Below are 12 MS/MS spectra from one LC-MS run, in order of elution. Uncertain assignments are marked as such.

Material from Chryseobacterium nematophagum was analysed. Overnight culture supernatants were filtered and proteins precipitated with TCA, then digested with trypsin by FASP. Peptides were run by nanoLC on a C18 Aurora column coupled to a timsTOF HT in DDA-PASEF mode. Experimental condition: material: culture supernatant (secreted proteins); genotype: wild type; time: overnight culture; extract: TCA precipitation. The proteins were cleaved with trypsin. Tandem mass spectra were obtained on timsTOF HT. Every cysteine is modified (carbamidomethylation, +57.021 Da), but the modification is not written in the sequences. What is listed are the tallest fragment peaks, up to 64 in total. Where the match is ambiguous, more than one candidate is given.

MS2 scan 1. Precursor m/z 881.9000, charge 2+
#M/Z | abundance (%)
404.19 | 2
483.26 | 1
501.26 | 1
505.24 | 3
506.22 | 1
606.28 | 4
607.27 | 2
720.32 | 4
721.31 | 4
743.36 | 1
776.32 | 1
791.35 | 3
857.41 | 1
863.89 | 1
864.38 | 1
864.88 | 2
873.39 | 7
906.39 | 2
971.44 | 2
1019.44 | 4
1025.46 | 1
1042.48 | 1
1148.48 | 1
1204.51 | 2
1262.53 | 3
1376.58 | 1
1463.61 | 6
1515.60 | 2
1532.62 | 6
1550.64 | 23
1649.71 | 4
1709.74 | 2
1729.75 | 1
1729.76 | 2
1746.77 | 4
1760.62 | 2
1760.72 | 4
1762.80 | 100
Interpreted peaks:
- y3, 404.19
- y4, 505.24
- y5, 606.28
- y6, 721.31
- y8, 906.39
- y10, 1148.48
- y12, 1262.53
- y13, 1376.58
- y14, 1463.61
- y15, 1550.64
- y16, 1649.71
- b5, 501.26
- b8, 743.36
- b9, 857.41
- b10, 971.44
- b11, 1042.48
- y15-H2O, 1532.62
- b5-H2O, 483.26
- b11-NH3, 1025.46
- p-NH3++, 873.39
- p, 1762.80
Top hit: IVSSNGGQNNAN[Deamidated]TTNDR
Probability correct: 0.75
Alternatives: IVSSNGGQNN[Deamidated]ANTTNDR (0.20)
Same sequence; the site is what is uncertain.

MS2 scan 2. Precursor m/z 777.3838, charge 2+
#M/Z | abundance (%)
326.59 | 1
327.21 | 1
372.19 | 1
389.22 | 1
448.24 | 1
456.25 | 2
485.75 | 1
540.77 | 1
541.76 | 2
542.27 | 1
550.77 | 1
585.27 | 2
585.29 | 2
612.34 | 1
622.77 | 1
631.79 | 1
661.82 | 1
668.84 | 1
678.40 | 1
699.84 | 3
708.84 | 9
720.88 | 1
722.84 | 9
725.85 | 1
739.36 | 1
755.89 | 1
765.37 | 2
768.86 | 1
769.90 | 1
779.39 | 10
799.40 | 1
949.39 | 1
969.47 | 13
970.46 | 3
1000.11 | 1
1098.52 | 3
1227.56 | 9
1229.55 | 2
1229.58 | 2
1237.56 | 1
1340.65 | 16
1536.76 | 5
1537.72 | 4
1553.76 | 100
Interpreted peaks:
- y7, 969.47
- y8, 1098.52
- y9, 1227.56
- y10, 1340.65
- b4, 456.25
- b5, 585.29
- p, 1553.76
- internal KDQ, 372.19
- internal PYK, 389.22
Top hit: NVLQ[Deamidated]EPYKDQYR
Probability correct: 0.75

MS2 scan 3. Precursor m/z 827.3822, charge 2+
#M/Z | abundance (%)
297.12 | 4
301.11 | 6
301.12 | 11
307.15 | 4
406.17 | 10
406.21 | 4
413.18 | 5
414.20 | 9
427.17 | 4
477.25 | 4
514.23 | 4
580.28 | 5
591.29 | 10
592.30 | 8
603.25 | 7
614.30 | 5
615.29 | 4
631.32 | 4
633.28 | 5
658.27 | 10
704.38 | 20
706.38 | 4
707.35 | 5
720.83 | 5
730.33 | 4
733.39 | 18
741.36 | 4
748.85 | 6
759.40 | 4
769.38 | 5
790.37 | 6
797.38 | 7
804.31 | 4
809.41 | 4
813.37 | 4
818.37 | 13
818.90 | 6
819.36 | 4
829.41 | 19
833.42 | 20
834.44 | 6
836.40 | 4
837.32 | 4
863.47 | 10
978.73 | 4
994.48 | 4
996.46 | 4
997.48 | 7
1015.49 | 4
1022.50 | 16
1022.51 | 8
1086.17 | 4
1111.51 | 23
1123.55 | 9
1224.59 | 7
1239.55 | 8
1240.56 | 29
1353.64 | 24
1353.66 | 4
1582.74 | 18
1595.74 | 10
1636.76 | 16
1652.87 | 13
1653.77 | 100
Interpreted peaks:
- y2, 307.15
- y3, 406.21
- y4, 477.25
- y5, 591.29
- y6, 704.38
- y7, 833.42
- y9, 1111.51
- y10, 1240.56
- y11, 1353.64
- b3, 301.11
- b4, 414.20
- b6, 658.27
- b7-NH3, 804.31
- p-H2O++, 818.37
Top hit: NGEIEDYQ[Deamidated]LNAVCK
Probability correct: 0.99
Source protein: GEVED domain-containing protein (D1632_14010, A0A3M7L7G9)
Position in protein: 1411-1424

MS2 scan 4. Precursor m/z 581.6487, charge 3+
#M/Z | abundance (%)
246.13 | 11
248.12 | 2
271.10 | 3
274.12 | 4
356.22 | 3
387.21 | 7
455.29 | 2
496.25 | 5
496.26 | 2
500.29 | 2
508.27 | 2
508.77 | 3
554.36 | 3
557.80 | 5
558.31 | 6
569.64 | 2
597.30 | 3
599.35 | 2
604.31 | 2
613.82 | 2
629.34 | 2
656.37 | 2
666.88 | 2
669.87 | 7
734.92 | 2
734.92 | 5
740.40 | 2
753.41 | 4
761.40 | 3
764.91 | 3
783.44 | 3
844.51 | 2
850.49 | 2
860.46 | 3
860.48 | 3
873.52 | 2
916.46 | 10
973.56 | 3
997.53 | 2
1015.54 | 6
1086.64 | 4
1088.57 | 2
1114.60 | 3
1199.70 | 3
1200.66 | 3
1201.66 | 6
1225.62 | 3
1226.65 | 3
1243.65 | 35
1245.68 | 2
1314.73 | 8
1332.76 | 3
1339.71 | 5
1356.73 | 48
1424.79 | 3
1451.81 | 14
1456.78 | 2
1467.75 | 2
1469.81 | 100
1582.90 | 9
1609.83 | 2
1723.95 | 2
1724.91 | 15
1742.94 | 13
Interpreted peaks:
- y2, 271.10
- y4, 496.25
- y5, 597.30
- y6, 753.41
- y7, 916.46
- y8, 1015.54
- y8++, 508.27
- y9, 1114.60
- y9++, 557.80
- y10, 1243.65
- y11, 1356.73
- y12, 1469.81
- y13, 1582.90
- b2, 274.12
- b3, 387.21
- b4, 500.29
- b5, 629.34
- y8-H2O, 997.53
- y10-H2O, 1225.62
- y10-NH3++, 613.82
- y11-NH3, 1339.71
- y11-H2O++, 669.87
- y12-H2O, 1451.81
- y13-NH3++, 783.44
- a2, 246.13
- p, 1742.94
- internal LLE, 356.22
- internal LLEV, 455.29
- y9++ isotope, 558.31
Top hit: CILLEVVYRTPKN[Deamidated]H
Probability correct: 0.95
Source protein: DUF4377 domain-containing protein (D1632_17330, A0A3M7L5R5)
Position in protein: 164-177

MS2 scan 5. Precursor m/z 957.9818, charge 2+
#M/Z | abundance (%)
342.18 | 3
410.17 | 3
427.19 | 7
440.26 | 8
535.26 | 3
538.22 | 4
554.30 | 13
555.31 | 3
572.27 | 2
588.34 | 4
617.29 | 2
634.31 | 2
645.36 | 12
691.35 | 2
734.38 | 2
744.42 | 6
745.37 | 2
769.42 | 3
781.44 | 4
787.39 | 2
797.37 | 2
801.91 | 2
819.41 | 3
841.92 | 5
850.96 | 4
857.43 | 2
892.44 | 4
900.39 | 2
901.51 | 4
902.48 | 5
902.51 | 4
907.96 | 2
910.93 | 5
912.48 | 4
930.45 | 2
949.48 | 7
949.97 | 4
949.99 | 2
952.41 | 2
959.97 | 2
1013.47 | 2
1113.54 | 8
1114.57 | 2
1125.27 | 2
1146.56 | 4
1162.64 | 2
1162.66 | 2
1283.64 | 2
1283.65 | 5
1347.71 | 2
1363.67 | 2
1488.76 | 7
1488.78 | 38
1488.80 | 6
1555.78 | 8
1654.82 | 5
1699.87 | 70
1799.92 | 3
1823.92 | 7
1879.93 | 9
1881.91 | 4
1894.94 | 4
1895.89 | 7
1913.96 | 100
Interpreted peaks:
- y5, 588.34
- y6, 645.36
- y7, 744.42
- y9, 902.48
- y11, 1162.64
- y14, 1488.78
- y15++, 801.91
- y16, 1699.87
- b4, 427.19
- b8, 900.39
- b9, 1013.47
- y16-NH3++, 841.92
- b4-NH3, 410.17
- p-NH3++, 949.48
Top hit: TNPNPN[Deamidated]NFLGTVGNVEVK
Probability correct: 0.55
Alternatives: TNPNPNN[Deamidated]FLGTVGNVEVK (0.40)
Same sequence; the site is what is uncertain.
Source protein: Uncharacterized protein (D1632_11755, A0A3M7L6F0)
Position in protein: 125-142

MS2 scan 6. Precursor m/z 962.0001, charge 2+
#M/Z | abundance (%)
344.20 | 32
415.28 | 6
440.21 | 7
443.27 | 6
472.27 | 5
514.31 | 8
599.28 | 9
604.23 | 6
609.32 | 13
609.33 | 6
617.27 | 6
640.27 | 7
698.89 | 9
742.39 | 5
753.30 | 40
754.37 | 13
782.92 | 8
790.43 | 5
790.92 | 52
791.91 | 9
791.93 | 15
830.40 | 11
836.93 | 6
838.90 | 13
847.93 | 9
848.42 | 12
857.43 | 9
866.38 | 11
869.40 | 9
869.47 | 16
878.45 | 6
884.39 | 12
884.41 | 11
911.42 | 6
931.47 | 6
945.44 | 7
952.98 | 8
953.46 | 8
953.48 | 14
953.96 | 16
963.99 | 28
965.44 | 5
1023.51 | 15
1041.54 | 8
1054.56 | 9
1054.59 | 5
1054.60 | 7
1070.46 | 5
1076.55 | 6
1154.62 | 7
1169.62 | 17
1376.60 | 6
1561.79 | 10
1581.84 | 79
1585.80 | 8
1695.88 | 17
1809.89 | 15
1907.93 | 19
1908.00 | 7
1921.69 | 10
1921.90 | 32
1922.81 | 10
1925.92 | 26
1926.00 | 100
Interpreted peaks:
- y5, 609.32
- y7, 869.47
- y9, 1054.60
- y10, 1169.62
- y13++, 742.39
- y14++, 790.92
- y15, 1695.88
- y15++, 848.42
- y16, 1809.89
- b4, 440.21
- b7, 754.37
- b8, 869.40
- p-H2O++, 952.98
- p-NH3++, 953.48
Top hit: INDPSNLN[Deamidated]GKLFGYEIK
Probability correct: 0.99

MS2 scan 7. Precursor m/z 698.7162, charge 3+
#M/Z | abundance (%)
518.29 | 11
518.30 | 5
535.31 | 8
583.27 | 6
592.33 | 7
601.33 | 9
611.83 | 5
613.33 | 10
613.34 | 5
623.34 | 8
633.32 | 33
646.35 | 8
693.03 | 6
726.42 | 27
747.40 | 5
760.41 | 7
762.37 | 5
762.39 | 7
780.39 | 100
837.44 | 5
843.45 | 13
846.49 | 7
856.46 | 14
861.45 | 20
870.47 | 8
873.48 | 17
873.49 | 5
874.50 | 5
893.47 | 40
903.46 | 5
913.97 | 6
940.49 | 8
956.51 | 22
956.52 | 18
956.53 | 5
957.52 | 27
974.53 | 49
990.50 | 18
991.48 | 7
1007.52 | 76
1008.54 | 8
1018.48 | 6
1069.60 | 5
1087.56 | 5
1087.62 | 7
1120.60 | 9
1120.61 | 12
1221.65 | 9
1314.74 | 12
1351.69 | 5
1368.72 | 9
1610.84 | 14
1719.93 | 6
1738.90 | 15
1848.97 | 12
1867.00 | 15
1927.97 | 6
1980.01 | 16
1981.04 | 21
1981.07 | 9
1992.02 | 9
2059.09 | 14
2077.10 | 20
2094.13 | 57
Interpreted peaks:
- y4, 518.29
- y5, 633.32
- y6, 780.39
- y7, 893.47
- y8, 1007.52
- y9, 1120.60
- y10, 1221.65
- y11, 1368.72
- y13, 1610.84
- y14, 1738.90
- y15, 1867.00
- y16, 1981.04
- b5, 613.33
- b6, 726.42
- b7, 873.48
- b8, 974.53
- b9, 1087.62
- b10++, 601.33
- b11, 1314.74
- y6-H2O, 762.37
- y8-NH3, 990.50
- y11-NH3, 1351.69
- y14-NH3++, 861.45
- y15-H2O, 1848.97
- b7-NH3, 856.46
- b8-H2O, 956.52
- b8-NH3, 957.52
- b9-H2O, 1069.60
- b9-H2O++, 535.31
- b10-H2O++, 592.33
- p-NH3+++, 693.03
- p, 2094.13
Top hit: INKQELFTINIFDQ[Deamidated]NKK
Probability correct: 0.55
Alternatives: INKQELFTINIFDQN[Deamidated]KK (0.35)
Same sequence; the site is what is uncertain.
Source protein: T9SS C-terminal target domain-containing protein (D1632_09960, A0A3M7LEH2)
Position in protein: 511-527

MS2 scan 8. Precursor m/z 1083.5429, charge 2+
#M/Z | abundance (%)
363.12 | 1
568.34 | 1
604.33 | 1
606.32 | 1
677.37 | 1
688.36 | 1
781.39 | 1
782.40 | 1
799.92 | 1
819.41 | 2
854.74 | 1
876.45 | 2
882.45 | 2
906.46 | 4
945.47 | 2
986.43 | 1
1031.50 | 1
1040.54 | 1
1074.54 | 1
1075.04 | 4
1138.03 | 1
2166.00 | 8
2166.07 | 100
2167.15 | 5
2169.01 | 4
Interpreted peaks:
- y7, 782.40
- b5, 606.32
- b7, 819.41
- b8, 906.46
- b9-H2O, 945.47
- p-NH3++, 1074.54
- p-NH3++ isotope, 1075.04
Top hit: IYTDLVNSGYTGVQATYTAK with an M+1 precursor
Probability correct: 0.35
Alternatives: IYTDLVNSGYTGVQ[Deamidated]ATYTAK (0.20)
A deamidated peptide is hard to tell from a heavier isotope of the unmodified one.

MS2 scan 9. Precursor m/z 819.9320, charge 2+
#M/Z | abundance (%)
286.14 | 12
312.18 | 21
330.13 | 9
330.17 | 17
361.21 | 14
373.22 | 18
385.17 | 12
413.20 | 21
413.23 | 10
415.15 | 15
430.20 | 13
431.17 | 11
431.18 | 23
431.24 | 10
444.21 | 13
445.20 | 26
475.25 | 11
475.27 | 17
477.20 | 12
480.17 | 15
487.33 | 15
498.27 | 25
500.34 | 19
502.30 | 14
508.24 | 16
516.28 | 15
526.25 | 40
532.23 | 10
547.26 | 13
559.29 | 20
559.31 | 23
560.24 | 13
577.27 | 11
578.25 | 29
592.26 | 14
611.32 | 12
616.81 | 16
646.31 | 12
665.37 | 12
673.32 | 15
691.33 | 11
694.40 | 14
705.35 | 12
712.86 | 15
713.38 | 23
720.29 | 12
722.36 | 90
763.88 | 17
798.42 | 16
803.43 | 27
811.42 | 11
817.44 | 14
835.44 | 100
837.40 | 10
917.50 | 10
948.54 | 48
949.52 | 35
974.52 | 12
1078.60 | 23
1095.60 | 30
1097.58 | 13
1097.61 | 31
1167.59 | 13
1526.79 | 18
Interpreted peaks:
- y3, 431.24
- y5, 559.31
- y6, 722.36
- y7, 835.44
- y8, 948.54
- y9, 1095.60
- y12++, 712.86
- b3, 330.17
- b4, 445.20
- b6, 691.33
- b8, 917.50
- y3-H2O, 413.23
- y6-NH3, 705.35
- b5-H2O, 526.25
- b6-H2O, 673.32
- p-NH3++, 811.42
- internal N[Deamidated]DV, 330.13
- internal TN[Deamidated]DV, 431.18
- internal DVFL, 475.25
- internal N[Deamidated]DVF, 477.20
Top hit: LTN[Deamidated]DVFLLYGAFHK
Probability correct: 0.95
Source protein: Type IX secretion system protein PorV domain-containing protein (D1631_08170, A0A3M7LDE2)
Position in protein: 89-102

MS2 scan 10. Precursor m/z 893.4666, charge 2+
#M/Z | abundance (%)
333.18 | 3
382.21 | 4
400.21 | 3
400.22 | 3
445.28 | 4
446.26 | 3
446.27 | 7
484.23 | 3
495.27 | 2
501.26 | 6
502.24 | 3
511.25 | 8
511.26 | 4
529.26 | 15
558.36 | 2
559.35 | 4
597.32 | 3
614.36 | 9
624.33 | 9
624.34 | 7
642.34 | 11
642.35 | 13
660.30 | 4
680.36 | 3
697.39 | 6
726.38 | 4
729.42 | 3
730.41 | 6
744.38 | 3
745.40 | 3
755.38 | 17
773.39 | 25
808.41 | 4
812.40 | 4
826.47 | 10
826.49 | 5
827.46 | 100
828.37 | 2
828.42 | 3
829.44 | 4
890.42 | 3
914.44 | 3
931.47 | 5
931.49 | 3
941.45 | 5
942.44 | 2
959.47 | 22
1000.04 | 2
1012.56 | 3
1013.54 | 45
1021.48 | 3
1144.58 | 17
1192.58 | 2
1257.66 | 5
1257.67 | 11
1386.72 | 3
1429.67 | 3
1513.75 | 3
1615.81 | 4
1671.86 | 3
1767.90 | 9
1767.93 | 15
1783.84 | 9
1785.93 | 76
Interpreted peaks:
- y3, 333.18
- y4, 446.26
- y5, 559.35
- y7, 730.41
- y8, 827.46
- y9, 1013.54
- y10, 1144.58
- y11, 1257.67
- y12, 1386.72
- y15, 1615.81
- y15++, 808.41
- b5, 400.22
- b6, 529.26
- b7, 642.35
- b8, 773.39
- b9, 959.47
- y16-NH3++, 828.42
- b5-H2O, 382.21
- b6-H2O, 511.25
- b7-H2O, 624.33
- b8-H2O, 755.38
- b9-H2O, 941.45
- a6, 501.26
- a7, 614.36
- p, 1785.93
Top hit: LGTGAELMWPGNIIQ[Deamidated]GK
Probability correct: 0.85
Alternatives: LGTGAELMWPGN[Deamidated]IIQGK (0.10)
Same sequence; the site is what is uncertain.

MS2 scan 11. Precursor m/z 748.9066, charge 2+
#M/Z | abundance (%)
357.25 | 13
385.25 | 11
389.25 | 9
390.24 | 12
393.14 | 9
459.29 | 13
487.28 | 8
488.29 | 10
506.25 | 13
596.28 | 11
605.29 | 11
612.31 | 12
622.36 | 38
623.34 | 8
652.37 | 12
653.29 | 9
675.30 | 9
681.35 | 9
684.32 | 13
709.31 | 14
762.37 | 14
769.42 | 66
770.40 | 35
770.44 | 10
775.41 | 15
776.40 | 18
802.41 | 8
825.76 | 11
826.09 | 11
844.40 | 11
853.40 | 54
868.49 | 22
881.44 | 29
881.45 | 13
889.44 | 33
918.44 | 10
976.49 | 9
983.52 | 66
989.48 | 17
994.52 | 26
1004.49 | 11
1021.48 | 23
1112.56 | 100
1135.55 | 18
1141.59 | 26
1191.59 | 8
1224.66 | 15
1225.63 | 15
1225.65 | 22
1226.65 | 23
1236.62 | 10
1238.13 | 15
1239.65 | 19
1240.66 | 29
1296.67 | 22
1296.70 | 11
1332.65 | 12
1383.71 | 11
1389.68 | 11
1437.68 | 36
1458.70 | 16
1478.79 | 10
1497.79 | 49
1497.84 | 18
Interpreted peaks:
- y4, 459.29
- y5, 622.36
- y6, 769.42
- y7, 868.49
- y8, 983.52
- y9, 1112.56
- y10, 1225.65
- y11, 1296.70
- y12, 1383.71
- b4, 385.25
- b9-NH3, 1021.48
- a4, 357.25
- y10 isotope, 1226.65
Top hit: ISAIEN[Deamidated]VFYAIQK
Probability correct: 0.99

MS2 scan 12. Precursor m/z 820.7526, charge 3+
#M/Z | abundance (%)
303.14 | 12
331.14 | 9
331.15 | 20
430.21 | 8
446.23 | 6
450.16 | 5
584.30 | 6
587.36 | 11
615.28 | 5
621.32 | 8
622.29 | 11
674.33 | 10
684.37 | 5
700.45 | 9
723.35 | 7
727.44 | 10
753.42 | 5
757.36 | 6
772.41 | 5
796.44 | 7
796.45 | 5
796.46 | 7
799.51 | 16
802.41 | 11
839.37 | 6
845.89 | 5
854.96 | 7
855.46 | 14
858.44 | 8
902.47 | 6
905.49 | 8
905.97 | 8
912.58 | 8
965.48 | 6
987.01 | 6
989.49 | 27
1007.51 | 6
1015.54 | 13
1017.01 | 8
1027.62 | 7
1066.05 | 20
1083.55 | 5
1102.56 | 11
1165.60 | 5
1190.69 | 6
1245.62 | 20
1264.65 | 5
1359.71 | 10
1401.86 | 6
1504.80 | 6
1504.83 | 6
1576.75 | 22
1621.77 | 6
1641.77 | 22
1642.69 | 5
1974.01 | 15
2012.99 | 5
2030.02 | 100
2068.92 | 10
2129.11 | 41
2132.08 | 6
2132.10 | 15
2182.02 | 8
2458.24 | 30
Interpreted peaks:
- y5, 587.36
- y6, 700.45
- y7, 799.51
- y8, 912.58
- y9, 1027.62
- y10, 1190.69
- y13, 1504.80
- y15++, 854.96
- y16++, 905.49
- y17++, 987.01
- y18, 2030.02
- y18++, 1015.54
- y19, 2129.11
- b3, 331.15
- b4, 430.21
- y12-NH3, 1359.71
- y18-NH3, 2012.99
- b15-H2O, 1642.69
- a3, 303.14
- y15++ isotope, 855.46
Top hit: CGIVGYTGFQDAYDIVINGLKR with an M+1 precursor
Probability correct: 0.99
Source protein: Glutamine--fructose-6-phosphate aminotransferase [isomerizing] (glmS, A0A3M7TI62)
Position in protein: 2-23